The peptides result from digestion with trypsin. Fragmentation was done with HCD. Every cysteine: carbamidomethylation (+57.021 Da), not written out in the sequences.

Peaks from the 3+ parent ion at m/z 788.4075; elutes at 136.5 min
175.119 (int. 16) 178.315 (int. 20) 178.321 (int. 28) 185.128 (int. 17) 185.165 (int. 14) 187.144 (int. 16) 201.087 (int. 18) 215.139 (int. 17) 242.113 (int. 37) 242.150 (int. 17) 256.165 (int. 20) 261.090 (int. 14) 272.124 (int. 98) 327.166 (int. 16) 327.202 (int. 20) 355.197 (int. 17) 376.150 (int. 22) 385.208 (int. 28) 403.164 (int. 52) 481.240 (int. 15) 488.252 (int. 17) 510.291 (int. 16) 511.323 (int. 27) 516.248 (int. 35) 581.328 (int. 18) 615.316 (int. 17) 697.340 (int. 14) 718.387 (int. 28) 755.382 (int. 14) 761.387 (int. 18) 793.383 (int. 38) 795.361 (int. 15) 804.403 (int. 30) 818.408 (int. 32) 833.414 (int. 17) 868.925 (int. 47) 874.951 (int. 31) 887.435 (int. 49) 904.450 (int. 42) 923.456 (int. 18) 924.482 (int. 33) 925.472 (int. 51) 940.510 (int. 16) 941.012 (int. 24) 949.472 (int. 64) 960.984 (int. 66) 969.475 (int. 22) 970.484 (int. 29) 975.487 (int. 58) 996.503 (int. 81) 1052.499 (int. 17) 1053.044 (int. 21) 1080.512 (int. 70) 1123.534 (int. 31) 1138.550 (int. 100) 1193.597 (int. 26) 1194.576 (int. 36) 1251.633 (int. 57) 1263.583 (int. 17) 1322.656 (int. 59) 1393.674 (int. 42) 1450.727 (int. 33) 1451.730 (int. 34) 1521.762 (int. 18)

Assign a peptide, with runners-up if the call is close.
AAEMIVLNAGAALYAADHAYSLK
Assignment confidence: almost certain, 99%

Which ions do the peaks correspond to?
| m/z | ion |
|---|---|
| 1138.55 | y10 |
| 272.12 | b3 |
| 975.49 | y9 |
| 1251.63 | y11 |
| 403.16 | b4 |
| 904.45 | y8 |
| 516.25 | b5 |
| 1451.73 | y14 iso1 |
| 1450.73 | y14 |
| 924.48 | y18²⁺ |
| 818.41 | y16²⁺ |
| 874.95 | y17²⁺ |
| 718.39 | y6 |
| 256.17 | internal AAL |
| 327.20 | internal VLN |
| 581.33 | y5 |
| 761.39 | y15²⁺ |
| 201.09 | internal AE |
| 1521.76 | y15 |
| 833.41 | y7 |
| 615.32 | b6 |
| 185.13 | internal AL |
| 488.25 | y9²⁺ |
| 510.29 | y4 |
| 261.09 | internal EM |

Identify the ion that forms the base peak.
m/z 1138.550 = y10; the last 10 residues (YAADHAYSLK), charge 1+.

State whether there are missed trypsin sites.
None present.

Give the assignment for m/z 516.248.
m/z 516.248 corresponds to b5, i.e. the first 5 residues (AAEMI), charge 1+.